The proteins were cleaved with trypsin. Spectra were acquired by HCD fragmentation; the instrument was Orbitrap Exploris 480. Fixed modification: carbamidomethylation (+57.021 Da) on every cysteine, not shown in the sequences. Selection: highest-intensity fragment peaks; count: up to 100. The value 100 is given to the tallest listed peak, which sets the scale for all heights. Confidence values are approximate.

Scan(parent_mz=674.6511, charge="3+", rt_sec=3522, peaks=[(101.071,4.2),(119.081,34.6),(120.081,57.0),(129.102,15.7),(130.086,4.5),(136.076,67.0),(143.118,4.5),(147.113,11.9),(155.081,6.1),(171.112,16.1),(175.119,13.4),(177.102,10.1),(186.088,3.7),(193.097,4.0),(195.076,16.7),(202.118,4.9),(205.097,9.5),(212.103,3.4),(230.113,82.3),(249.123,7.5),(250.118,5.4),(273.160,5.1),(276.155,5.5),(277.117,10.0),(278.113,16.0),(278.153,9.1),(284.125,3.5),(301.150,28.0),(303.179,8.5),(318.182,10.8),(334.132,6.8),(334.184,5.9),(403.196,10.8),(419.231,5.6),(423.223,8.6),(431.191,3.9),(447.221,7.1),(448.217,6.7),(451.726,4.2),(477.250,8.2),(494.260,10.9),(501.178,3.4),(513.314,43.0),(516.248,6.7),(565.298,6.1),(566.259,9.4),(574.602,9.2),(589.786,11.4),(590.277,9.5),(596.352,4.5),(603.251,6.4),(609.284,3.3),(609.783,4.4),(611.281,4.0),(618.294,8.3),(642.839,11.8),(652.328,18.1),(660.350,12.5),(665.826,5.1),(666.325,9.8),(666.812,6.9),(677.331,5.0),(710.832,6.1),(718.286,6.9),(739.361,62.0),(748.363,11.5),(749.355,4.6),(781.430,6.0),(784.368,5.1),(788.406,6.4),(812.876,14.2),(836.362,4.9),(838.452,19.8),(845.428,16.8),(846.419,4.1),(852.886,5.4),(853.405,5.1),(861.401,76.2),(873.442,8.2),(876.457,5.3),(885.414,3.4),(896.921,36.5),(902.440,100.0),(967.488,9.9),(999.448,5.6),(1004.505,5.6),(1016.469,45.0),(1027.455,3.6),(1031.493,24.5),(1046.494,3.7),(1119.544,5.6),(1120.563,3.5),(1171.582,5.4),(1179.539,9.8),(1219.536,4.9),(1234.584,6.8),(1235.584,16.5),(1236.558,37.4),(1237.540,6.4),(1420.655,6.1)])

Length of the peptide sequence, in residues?
Residue count: 18.

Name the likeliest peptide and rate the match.
TQAPGFWDDQKAAEAQMK
Est. probability: 99%

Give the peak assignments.
y1 147.113, y2 278.153, y4 477.250, y6 677.331, y7 748.363, y8 876.457, y9 1004.505, y10 1119.544, y11 1234.584, y12 1420.655, y12 2+ 710.832, y13 2+ 784.368, y14 2+ 812.876, y15 2+ 861.401, y15 3+ 574.602, y16 2+ 896.921, b2 230.113, b3 301.150, y1-H2O 129.102, y1-NH3 130.086, y11-NH3 2+ 609.284, y15-NH3 2+ 852.886, b2-H2O 212.103, b3-NH3 284.125, a2 202.118, a3 273.160, int PGFWDD 718.286, Imm-Q 101.071, Imm-F 120.081, y11-NH3 2+ iso1 609.783
Further peaks fit a co-eluting peptide: IGFEGGQM[Oxidation]PIQR (2+), giving b2 171.112, y1 175.119, y2 303.179, b3 318.182, b4 447.221, y4 513.314, y5 660.350, y6 788.406, b8 836.362, y7 845.428, y9 1031.493, b10 1046.494, y11 1235.584